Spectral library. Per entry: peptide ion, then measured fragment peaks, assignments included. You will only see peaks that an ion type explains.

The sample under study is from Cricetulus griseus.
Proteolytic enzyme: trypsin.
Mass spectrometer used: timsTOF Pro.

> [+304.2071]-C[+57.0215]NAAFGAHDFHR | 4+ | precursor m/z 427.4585
```text
mz:110.073 ab:999 [Imm-H]
mz:120.082 ab:917 [Imm-F]
mz:158.093 ab:38 [y1-17]
mz:295.156 ab:37 [y2-17]
mz:305.216 ab:30 [intact tag]
mz:356.173 ab:11 [y5^2]
mz:437.251 ab:24 [a1]
mz:442.217 ab:10 [y3-17]
mz:459.247 ab:94 [y3]
mz:465.242 ab:41 [b1]
mz:551.289 ab:22 [a2]
mz:557.244 ab:25 [y4-17]
mz:574.269 ab:69 [y4]
mz:579.289 ab:52 [b2]
mz:633.303 ab:10 [b3-17]
mz:650.332 ab:27 [b3]
mz:711.329 ab:26 [y5]
```
Assignment confidence: secure, 99%

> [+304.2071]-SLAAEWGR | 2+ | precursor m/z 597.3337
```text
mz:159.093 ab:999 [Imm-W]
mz:175.120 ab:212 [y1]
mz:345.176 ab:138 [y6^2]
mz:392.247 ab:49 [b1]
mz:401.197 ab:56 [y3-17]
mz:418.219 ab:174 [y3]
mz:505.330 ab:71 [b2]
mz:547.269 ab:35 [y4]
mz:576.363 ab:109 [b3]
mz:618.300 ab:72 [y5]
mz:647.402 ab:193 [b4]
mz:689.330 ab:59 [y6]
mz:748.450 ab:48 [a5]
mz:776.447 ab:182 [b5]
mz:802.417 ab:56 [y7]
mz:1193.655 ab:376 [parent]
```
Assignment confidence: secure, 99%